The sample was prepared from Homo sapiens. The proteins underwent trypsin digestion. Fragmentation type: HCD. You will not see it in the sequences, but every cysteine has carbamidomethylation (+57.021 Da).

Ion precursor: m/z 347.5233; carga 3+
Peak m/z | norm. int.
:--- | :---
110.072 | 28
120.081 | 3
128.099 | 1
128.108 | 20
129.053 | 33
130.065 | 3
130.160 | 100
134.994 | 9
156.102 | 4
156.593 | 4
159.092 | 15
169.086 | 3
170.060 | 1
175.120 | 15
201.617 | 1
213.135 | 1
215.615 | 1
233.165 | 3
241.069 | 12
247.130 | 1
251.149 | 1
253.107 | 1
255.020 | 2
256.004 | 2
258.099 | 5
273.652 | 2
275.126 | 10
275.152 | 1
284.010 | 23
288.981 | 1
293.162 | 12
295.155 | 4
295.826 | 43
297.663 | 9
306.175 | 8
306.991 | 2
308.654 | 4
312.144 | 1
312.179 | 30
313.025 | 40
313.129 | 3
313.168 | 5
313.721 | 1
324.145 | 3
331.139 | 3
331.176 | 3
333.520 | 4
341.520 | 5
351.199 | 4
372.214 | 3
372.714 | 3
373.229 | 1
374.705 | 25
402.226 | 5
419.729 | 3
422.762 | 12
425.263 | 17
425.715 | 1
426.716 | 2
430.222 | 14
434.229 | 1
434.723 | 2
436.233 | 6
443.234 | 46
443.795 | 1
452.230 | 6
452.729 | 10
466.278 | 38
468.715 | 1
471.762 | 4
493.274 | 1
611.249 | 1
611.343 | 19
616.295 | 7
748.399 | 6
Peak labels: 110.072 [immonium H], 128.108 [a1], 156.102 [b1], 156.593 [y2²⁺], 159.092 [immonium W], 175.120 [y1], 213.135 [y3²⁺], 215.615 [b3²⁺], 247.130 [internal HH-CO], 251.149 [internal LH], 275.126 [internal HH], 275.152 [b2-H2O], 293.162 [b2], 295.155 [y2-NH3], 295.826 [y6³⁺], 297.663 [y4-NH3²⁺], 306.175 [y4²⁺], 308.654 [b4²⁺], 312.179 [y2], 324.145 [internal HW], 341.520 [prec-H2O³⁺], 374.705 [y5²⁺], 402.226 [a3], 425.263 [y3], 430.222 [b3], 434.723 [y6-NH3²⁺], 443.234 [y6²⁺], 611.343 [y4], 616.295 [b4], 748.399 [y5]
Proposed peptides: {"[+42.0106]-LHHWLHR": "99%"}
Molecular formula: C49H69N17O9; Precursor error: +1.6 ppm; Matched intensity: 50%; Backbone bonds with an ion: 6 of 6; Precursor neutral mass: 1039.548 Da